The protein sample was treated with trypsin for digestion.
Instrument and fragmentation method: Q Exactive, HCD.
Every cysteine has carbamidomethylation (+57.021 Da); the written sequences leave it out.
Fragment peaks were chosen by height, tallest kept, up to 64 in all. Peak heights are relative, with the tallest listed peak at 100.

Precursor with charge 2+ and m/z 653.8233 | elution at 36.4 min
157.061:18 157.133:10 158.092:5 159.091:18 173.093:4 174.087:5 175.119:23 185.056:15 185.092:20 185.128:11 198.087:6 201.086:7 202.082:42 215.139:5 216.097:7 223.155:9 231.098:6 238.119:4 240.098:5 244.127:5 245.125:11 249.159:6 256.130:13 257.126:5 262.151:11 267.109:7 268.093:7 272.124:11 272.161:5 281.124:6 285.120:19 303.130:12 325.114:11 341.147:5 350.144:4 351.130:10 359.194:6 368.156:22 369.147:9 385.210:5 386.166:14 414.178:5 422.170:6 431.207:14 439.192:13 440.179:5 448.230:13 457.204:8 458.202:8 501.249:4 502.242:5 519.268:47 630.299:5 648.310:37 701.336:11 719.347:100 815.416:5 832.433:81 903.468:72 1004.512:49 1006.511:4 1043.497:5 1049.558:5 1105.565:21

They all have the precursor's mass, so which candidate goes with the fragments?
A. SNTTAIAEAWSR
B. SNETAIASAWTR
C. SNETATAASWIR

A fits best.

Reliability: high, 99%
Fragment matches:
175.119: y1
262.151: y2
448.230: y3
519.268: y4
648.310: y5
719.347: y6
832.433: y7
903.468: y8
1004.512: y9
1105.565: y10
202.082: b2
303.130: b3
158.092: y1-NH3
245.125: y2-NH3
431.207: y3-NH3
502.242: y4-NH3
630.299: y5-H2O
701.336: y6-H2O
185.056: b2-NH3
285.120: b3-H2O
386.166: b4-H2O
457.204: b5-H2O
174.087: a2
157.133: int. AI-CO
173.093: int. TA
185.128: int. AI
198.087: int. NT-H2O
201.086: int. AE
216.097: int. NT
272.124: int. AEA
385.210: int. AIAE
458.202: int. AEAW
159.091: Imm-W